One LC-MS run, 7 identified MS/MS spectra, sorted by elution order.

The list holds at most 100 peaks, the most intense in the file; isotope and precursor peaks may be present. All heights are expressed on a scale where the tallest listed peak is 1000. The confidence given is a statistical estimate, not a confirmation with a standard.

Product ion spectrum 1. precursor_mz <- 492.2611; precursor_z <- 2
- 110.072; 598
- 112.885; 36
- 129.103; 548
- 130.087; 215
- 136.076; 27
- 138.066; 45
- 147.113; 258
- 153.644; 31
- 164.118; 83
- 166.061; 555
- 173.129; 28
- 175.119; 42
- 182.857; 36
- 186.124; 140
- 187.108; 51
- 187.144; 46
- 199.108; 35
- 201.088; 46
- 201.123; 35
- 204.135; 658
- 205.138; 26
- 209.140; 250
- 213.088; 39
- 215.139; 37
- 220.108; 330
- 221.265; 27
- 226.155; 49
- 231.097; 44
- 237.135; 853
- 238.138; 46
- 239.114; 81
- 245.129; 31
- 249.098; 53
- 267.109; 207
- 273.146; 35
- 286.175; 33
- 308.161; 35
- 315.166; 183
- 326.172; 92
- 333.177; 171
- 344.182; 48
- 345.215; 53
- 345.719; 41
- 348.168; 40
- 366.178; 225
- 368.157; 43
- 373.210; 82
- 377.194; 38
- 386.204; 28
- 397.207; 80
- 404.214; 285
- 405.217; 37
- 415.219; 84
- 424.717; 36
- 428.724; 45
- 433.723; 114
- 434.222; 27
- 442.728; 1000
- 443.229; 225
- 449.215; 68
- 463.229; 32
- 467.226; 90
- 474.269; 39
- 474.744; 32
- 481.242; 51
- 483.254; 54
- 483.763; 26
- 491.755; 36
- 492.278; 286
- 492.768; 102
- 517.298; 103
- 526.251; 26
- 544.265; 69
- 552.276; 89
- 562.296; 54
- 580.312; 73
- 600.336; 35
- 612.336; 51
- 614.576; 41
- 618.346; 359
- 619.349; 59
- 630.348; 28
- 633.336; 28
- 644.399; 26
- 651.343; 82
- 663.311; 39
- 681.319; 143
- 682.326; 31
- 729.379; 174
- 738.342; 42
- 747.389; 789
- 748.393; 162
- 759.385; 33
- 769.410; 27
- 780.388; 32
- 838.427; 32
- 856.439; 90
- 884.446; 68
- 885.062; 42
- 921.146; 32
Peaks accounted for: 147.113 (y1+), 204.135 (y2+), 333.177 (y3+), 404.214 (y4+), 517.298 (y5+), 618.346 (y6+), 747.389 (y7+), 884.446 (y8+), 442.728 (y8++), 237.135 (b2+), 366.178 (b3+), 467.226 (b4+), 580.312 (b5+), 651.343 (b6+), 780.388 (b7+), 129.103 (y1-H2O+), 130.087 (y1-NH3+), 186.124 (y2-H2O+), 187.108 (y2-NH3+), 315.166 (y3-H2O+), 386.204 (y4-H2O+), 600.336 (y6-H2O+), 729.379 (y7-H2O+), 433.723 (y8-H2O++), 348.168 (b3-H2O+), 449.215 (b4-H2O+), 562.296 (b5-H2O+), 633.336 (b6-H2O+), 209.140 (a2+), 483.254 (parent-H2O++), 187.144 (int(TI-CO)), 201.088 (int(AE)), 213.088 (int(ET-H2O)), 215.139 (int(TI)), 231.097 (int(ET)), 239.114 (int(HE-CO)), 249.098 (int(HE-H2O)), 267.109 (int(HE)), 286.175 (int(TIA)), 326.172 (int(ETI-H2O)), 344.182 (int(ETI)), 368.157 (int(HET)), 415.219 (int(ETIA)), 481.242 (int(HETI)), 110.072 (imm(H)), 205.138 (y2+ isotope), 238.138 (b2+ isotope), 405.217 (y4+ isotope), 434.222 (y8-H2O++ isotope), 443.229 (y8++ isotope), 619.349 (y6+ isotope), 748.393 (y7+ isotope)
Interpretation: VHETIAEGK
Confidence in the match: 0.99
Calculated monoisotopic mass: 982.5084 Da; Intensity explained: 74%; Protein's organism: Saccharomyces cerevisiae

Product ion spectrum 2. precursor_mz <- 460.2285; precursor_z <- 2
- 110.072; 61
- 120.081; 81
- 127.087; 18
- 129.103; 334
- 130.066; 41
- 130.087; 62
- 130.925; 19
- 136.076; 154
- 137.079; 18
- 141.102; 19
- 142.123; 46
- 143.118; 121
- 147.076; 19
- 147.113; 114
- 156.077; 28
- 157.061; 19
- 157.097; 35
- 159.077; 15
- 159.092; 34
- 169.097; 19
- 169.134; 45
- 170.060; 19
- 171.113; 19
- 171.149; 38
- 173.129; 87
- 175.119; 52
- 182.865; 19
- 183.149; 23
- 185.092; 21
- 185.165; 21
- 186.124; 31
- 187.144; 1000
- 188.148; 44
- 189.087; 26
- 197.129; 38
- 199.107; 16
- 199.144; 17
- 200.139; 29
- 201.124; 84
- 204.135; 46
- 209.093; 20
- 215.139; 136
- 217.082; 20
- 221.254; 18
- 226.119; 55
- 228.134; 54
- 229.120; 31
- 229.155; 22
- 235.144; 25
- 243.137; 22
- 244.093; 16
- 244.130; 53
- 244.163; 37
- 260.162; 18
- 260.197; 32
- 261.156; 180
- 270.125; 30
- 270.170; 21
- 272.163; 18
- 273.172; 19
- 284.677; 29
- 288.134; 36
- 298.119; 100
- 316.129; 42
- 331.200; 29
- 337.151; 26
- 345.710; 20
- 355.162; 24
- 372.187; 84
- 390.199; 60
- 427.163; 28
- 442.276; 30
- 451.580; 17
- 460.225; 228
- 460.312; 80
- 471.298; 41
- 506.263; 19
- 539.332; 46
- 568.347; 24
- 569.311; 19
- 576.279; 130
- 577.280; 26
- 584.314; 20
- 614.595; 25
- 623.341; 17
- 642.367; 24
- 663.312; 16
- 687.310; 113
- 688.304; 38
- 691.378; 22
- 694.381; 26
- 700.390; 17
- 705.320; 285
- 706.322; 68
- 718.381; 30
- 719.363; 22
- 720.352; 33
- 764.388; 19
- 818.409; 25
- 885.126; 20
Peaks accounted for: 147.113 (y1+), 261.156 (y2+), 390.199 (y3+), 576.279 (y4+), 705.320 (y5+), 818.409 (y6+), 215.139 (b2+), 129.103 (y1-H2O+), 130.087 (y1-NH3+), 244.130 (y2-NH3+), 372.187 (y3-H2O+), 687.310 (y5-H2O+), 197.129 (b2-H2O+), 187.144 (a2+), 244.093 (int(EN)), 288.134 (int(EW-CO)), 298.119 (int(EW-H2O)), 316.129 (int(EW)), 159.092 (imm(W)), 188.148 (a2+ isotope), 577.280 (y4+ isotope), 706.322 (y5+ isotope)
Interpretation: TIEWENK
Confidence in the match: 0.99
Calculated monoisotopic mass: 918.4447 Da; Intensity explained: 52%; Protein's organism: Saccharomyces cerevisiae

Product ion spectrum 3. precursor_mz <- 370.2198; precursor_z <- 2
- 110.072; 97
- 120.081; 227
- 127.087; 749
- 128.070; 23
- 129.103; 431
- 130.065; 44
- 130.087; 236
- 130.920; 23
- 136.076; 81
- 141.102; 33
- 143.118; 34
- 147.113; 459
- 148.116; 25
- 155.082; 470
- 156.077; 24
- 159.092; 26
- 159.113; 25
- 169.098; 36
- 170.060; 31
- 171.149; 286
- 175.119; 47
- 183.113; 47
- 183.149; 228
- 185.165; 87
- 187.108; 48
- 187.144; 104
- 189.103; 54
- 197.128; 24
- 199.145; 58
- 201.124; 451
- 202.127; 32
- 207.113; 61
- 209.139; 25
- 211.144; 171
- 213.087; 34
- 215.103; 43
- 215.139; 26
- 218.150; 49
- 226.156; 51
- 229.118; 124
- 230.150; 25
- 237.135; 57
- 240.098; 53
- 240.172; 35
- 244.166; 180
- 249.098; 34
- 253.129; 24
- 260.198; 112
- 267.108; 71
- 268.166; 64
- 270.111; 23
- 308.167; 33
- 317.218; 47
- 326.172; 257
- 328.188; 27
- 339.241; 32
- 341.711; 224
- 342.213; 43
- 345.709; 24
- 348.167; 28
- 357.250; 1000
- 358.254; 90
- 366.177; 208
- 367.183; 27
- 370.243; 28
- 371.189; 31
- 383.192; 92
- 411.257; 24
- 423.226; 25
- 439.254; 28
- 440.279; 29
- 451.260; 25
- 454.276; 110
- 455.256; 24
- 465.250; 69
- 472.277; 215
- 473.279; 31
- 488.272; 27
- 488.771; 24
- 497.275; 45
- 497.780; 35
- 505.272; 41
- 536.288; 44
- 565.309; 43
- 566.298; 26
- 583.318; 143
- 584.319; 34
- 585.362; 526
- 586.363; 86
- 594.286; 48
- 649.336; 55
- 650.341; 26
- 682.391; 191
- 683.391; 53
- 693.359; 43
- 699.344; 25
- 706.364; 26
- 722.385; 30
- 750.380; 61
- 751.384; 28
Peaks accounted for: 147.113 (y1+), 260.198 (y2+), 357.250 (y3+), 472.277 (y4+), 585.362 (y5+), 341.711 (y6++), 155.082 (b2+), 268.166 (b3+), 383.192 (b4+), 129.103 (y1-H2O+), 130.087 (y1-NH3+), 339.241 (y3-H2O+), 127.087 (a2+), 240.172 (a3+), 183.149 (int(PL-CO)), 201.124 (int(LD-CO)), 211.144 (int(PL)), 213.087 (int(DP)), 229.118 (int(LD)), 326.172 (int(PLD)), 423.226 (int(PLDP)), 439.254 (int(LDPL)), 148.116 (y1+ isotope), 202.127 (int(LD-CO) isotope), 342.213 (y6++ isotope), 358.254 (y3+ isotope), 473.279 (y4+ isotope), 586.363 (y5+ isotope)
Interpretation: GPLDPLK
Confidence in the match: 0.99
Calculated monoisotopic mass: 738.4276 Da; Intensity explained: 61%; Protein's organism: Saccharomyces cerevisiae

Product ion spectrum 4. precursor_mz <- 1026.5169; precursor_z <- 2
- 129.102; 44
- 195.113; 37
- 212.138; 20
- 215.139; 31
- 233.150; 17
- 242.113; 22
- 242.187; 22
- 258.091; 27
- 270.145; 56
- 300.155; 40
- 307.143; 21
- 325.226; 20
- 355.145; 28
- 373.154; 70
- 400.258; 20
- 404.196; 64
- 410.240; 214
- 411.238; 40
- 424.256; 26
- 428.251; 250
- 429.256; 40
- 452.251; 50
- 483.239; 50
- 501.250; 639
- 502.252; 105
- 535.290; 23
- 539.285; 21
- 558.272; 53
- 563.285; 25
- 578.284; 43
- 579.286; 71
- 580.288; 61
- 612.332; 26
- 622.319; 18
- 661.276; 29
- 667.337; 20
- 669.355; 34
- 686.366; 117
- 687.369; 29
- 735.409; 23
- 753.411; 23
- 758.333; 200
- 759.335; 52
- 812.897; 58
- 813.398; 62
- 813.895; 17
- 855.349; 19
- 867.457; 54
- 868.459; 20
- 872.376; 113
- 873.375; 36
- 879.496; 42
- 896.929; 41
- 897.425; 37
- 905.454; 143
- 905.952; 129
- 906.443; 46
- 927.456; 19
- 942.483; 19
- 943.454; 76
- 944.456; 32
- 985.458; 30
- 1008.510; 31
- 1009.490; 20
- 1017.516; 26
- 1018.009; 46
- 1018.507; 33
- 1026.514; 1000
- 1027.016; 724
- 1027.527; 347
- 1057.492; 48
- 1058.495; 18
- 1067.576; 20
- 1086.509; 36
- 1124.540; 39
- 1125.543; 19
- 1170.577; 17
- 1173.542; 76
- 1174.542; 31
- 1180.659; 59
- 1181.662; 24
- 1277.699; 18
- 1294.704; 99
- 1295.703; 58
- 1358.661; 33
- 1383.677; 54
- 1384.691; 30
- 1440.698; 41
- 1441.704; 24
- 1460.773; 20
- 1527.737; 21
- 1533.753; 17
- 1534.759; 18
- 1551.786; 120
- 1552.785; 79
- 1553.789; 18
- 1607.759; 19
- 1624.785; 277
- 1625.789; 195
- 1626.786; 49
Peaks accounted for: 307.143 (y2+), 404.196 (y3+), 501.250 (y4+), 661.276 (y5+), 758.333 (y6+), 872.376 (y7+), 985.458 (y8+), 1086.509 (y9+), 1173.542 (y10+), 1383.677 (y12+), 1440.698 (y13+), 1527.737 (y14+), 1624.785 (y15+), 812.897 (y15++), 242.187 (b2+), 428.251 (b3+), 612.332 (b5+), 669.355 (b6+), 879.496 (b8+), 1067.576 (b10+), 1180.659 (b11+), 1294.704 (b12+), 1551.786 (b14+), 129.102 (y1-H2O+), 483.239 (y4-H2O+), 855.349 (y7-NH3+), 1607.759 (y15-NH3+), 896.929 (y16-H2O++), 410.240 (b3-H2O+), 1534.759 (b14-NH3+), 400.258 (a3+), 1017.516 (parent-H2O++), 1018.009 (parent-NH3++), 1026.514 (parent++), 195.113 (int(PP)), 215.139 (int(TI)), 242.113 (int(PSG)), 258.091 (int(PC[Carbamidomethyl])), 300.155 (int(LE[Carbamidomethyl])), 355.145 (int(PC[Carbamidomethyl]P)), 452.251 (int(PSGPI)), 539.285 (int(PSGPIS)), 429.256 (b3+ isotope), 502.252 (y4+ isotope), 759.335 (y6+ isotope), 813.398 (y15++ isotope), 813.895 (y15++ 2nd isotope), 873.375 (y7+ isotope), 897.425 (y16-H2O++ isotope), 1018.507 (parent-NH3++ isotope), 1027.016 (parent++ isotope), 1027.527 (parent++ 2nd isotope), 1174.542 (y10+ isotope), 1181.662 (b11+ isotope), 1295.703 (b12+ isotope), 1384.691 (y12+ isotope), 1441.704 (y13+ isotope), 1552.785 (b14+ isotope), 1553.789 (b14+ 2nd isotope), 1625.789 (y15+ isotope), 1626.786 (y15+ 2nd isotope)
Interpretation: KLE[Carbamidomethyl]PSGPISTINPC[Carbamidomethyl]PPC[Carbamidomethyl]K
Confidence in the match: 0.90
Calculated monoisotopic mass: 2051.0180 Da; Intensity explained: 79%

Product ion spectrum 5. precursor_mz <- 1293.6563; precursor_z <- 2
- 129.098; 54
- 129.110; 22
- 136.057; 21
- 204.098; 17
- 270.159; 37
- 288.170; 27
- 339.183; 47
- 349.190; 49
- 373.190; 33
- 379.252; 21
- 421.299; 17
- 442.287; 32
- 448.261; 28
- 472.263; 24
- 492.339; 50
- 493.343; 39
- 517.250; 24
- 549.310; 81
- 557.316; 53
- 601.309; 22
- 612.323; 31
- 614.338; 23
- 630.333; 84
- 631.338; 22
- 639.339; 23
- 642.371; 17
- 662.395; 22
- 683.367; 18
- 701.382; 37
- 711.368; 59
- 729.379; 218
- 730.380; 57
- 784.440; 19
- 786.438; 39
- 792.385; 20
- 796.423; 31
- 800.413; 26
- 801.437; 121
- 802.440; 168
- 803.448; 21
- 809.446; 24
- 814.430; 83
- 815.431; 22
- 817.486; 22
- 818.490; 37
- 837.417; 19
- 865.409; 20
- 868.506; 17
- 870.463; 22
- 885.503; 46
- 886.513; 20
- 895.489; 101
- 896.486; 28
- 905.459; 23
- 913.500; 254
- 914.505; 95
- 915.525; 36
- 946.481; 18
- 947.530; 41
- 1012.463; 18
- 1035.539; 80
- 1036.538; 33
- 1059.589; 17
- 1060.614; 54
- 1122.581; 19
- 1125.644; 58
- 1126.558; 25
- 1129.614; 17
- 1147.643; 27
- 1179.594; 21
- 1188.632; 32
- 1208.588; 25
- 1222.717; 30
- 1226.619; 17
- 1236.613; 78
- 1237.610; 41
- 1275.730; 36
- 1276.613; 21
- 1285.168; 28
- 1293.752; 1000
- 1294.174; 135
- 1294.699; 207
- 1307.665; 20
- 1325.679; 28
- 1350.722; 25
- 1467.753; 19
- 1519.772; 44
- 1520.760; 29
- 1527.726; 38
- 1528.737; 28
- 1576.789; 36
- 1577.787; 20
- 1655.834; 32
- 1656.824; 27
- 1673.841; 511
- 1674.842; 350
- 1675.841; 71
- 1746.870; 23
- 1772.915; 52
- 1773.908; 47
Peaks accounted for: 809.446 (y7+), 1035.539 (y9+), 1122.581 (y10+), 1179.594 (y11+), 1236.613 (y12+), 1519.772 (y15+), 1576.789 (y16+), 1673.841 (y17+), 837.417 (y17++), 1772.915 (y18+), 814.430 (b8+), 913.500 (b9+), 1350.722 (b14+), 1655.834 (y17-H2O+), 796.423 (b8-H2O+), 895.489 (b9-H2O+), 786.438 (a8+), 885.503 (a9+), 1285.168 (parent-NH3++), 815.431 (b8+ isotope), 886.513 (a9+ isotope), 896.486 (b9-H2O+ isotope), 914.505 (b9+ isotope), 1036.538 (y9+ isotope), 1237.610 (y12+ isotope), 1577.787 (y16+ isotope), 1656.824 (y17-H2O+ isotope), 1674.842 (y17+ isotope), 1675.841 (y17+ 2nd isotope), 1773.908 (y18+ isotope)
Interpretation: AIKEDGSIVPGPSVGGSPEFITVSDK
Confidence in the match: 0.90
Calculated monoisotopic mass: 2585.3225 Da; Intensity explained: 37%; Protein's organism: Saccharomyces cerevisiae

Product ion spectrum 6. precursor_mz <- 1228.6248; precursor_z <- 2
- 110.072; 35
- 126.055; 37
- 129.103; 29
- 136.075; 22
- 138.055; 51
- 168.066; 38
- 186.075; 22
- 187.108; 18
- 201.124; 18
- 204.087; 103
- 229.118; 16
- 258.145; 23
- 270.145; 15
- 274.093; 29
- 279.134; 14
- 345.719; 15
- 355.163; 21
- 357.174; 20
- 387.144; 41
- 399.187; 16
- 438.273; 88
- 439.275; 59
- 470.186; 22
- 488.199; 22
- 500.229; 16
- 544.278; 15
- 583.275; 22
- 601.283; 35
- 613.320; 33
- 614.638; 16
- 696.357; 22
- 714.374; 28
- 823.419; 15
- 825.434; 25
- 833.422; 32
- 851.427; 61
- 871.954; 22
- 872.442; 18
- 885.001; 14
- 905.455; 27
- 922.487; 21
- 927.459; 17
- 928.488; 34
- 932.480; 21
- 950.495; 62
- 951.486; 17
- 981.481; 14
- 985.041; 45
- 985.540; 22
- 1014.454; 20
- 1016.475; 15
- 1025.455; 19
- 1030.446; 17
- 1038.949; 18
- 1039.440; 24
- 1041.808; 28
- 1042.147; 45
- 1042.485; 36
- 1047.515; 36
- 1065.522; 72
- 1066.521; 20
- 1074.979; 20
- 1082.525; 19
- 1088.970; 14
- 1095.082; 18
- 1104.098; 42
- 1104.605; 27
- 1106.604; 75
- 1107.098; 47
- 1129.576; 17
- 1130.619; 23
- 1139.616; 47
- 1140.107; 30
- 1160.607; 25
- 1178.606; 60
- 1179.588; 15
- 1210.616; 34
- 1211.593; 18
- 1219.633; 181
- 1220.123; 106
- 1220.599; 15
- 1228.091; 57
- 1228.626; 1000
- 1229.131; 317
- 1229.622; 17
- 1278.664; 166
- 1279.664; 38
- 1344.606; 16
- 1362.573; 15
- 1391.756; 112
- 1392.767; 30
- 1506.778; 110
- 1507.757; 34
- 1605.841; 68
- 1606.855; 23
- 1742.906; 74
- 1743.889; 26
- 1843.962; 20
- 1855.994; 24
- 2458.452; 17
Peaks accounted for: 387.144 (y3+), 500.229 (y4+), 613.320 (y5+), 1278.664 (y11+), 1391.756 (y12+), 1506.778 (y13+), 1605.841 (y14+), 1742.906 (y15+), 871.954 (y15++), 1855.994 (y16+), 928.488 (y16++), 985.041 (y17++), 1106.604 (y19++), 488.199 (b4+), 601.283 (b5+), 714.374 (b6+), 851.427 (b7+), 950.495 (b8+), 1065.522 (b9+), 1178.606 (b10+), 1843.962 (b16+), 922.487 (b16++), 1104.098 (b19++), 1139.616 (b20++), 355.163 (b3-H2O+), 470.186 (b4-H2O+), 583.275 (b5-H2O+), 696.357 (b6-H2O+), 833.422 (b7-H2O+), 932.480 (b8-H2O+), 1047.515 (b9-H2O+), 1160.607 (b10-H2O+), 1095.082 (b19-H2O++), 1130.619 (b20-H2O++), 1219.633 (parent-H2O++), 201.124 (int(VT)), 229.118 (int(DI)), 110.072 (imm(H)), 985.540 (y17++ isotope), 1066.521 (b9+ isotope), 1104.605 (b19++ isotope), 1107.098 (y19++ isotope), 1279.664 (y11+ isotope), 1392.767 (y12+ isotope), 1606.855 (y14+ isotope)
Interpretation: EDKDILHVDIPVTRPDILHAC[Carbamidomethyl]
Confidence in the match: 0.90
Calculated monoisotopic mass: 2455.2529 Da; Intensity explained: 42%; Protein's organism: Saccharomyces cerevisiae

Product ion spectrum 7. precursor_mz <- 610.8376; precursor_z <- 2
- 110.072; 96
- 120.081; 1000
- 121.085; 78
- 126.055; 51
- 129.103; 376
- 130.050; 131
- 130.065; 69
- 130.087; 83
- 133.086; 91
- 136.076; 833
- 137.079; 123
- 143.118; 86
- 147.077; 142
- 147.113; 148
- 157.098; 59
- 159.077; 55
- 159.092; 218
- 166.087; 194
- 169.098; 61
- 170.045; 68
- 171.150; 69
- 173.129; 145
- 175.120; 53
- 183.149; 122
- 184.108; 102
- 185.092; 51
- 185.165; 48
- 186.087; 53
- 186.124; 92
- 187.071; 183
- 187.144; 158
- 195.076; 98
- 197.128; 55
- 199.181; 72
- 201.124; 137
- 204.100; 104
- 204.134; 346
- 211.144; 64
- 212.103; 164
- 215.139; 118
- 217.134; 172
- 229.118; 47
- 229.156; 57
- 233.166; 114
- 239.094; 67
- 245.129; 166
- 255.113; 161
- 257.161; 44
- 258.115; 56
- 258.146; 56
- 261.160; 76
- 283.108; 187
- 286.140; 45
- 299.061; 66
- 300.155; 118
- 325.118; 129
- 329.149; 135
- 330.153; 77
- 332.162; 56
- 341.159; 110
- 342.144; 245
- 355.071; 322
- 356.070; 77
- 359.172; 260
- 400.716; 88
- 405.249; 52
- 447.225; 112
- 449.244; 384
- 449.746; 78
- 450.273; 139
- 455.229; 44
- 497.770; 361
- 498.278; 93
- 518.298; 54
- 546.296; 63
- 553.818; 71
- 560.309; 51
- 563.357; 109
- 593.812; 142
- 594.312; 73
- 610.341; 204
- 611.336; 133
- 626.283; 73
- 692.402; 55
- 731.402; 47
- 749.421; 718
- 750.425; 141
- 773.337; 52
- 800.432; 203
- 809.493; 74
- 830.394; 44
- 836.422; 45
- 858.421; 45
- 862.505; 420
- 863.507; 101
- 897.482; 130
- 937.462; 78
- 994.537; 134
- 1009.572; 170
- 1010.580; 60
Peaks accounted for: 147.113 (y1+), 204.134 (y2+), 450.273 (y4+), 563.357 (y5+), 692.402 (y6+), 749.421 (y7+), 862.505 (y8+), 1009.572 (y9+), 553.818 (y10++), 212.103 (b2+), 359.172 (b3+), 129.103 (y1-H2O+), 130.087 (y1-NH3+), 186.124 (y2-H2O+), 731.402 (y7-H2O+), 195.076 (b2-NH3+), 341.159 (b3-H2O+), 342.144 (b3-NH3+), 455.229 (b4-NH3+), 184.108 (a2+), 300.155 (int(LGE)), 447.225 (int(FLGE)), 120.081 (imm(F)), 121.085 (imm(F) isotope), 750.425 (y7+ isotope), 863.507 (y8+ isotope), 1010.580 (y9+ isotope)
Interpretation: NPFLGELFVGK
Confidence in the match: 0.99
Calculated monoisotopic mass: 1219.6601 Da; Intensity explained: 39%; Protein's organism: Saccharomyces cerevisiae

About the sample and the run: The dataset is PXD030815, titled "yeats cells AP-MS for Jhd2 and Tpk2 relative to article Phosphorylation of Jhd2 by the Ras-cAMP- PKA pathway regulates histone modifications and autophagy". Organism: Saccharomyces cerevisiae. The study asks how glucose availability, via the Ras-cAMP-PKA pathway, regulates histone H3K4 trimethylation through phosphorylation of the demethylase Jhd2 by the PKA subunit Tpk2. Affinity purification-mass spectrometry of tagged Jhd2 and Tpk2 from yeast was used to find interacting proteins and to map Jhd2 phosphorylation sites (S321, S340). The sample was digested using trypsin. Note that the data were acquired on Q Exactive HF with HCD fragmentation.